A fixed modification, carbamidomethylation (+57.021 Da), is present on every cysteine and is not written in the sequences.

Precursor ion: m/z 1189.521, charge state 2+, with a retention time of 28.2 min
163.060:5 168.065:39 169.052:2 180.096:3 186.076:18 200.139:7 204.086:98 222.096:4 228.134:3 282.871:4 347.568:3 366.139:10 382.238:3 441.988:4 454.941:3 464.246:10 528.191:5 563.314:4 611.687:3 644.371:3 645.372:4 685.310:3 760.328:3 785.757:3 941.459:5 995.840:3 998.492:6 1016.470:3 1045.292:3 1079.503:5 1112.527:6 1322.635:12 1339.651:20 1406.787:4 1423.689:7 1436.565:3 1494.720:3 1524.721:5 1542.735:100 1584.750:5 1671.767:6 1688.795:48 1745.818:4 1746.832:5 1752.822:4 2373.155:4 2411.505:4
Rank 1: NIN[Glycan:HexNAc2Hex3Fuc1]GTNYVSTTR - 90%
Modifications: an N-glycan of composition HexNAc2Hex3Fuc1 on N3
Chemical formula: C95H156N20O50
Intensity explained: 77%
Backbone bonds with an ion: 5 of 11
Protein match: Cathepsin Z (CTSZ, A0A671YI65)
Neutral mass: 2377.027 Da
Labelled peaks:
- Y1, 1542.74
- ox HexNAc, 204.09
- Y1+Fuc, 1688.80
- ox HexNAc-2H2O, 168.07
- Y0, 1339.65
- ox HexNAc-H2O, 186.08
- y4, 464.25
- ox HexHexNAc, 366.14
- a2, 200.14
- y10, 1112.53
- y9, 998.49
- Y2 isotope, 1746.83
- y8, 941.46
- ox Hex2HexNAc, 528.19
- Y2, 1745.82
- y5, 563.31
- b7-NH3, 760.33
- b2, 228.13

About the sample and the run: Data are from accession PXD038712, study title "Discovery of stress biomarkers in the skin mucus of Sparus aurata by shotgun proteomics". Sample species: Sparus aurata. Conditions of this sample: material: skin mucus; treatment: hypoxia. The enzyme used for digestion was trypsin. The data come from Q Exactive.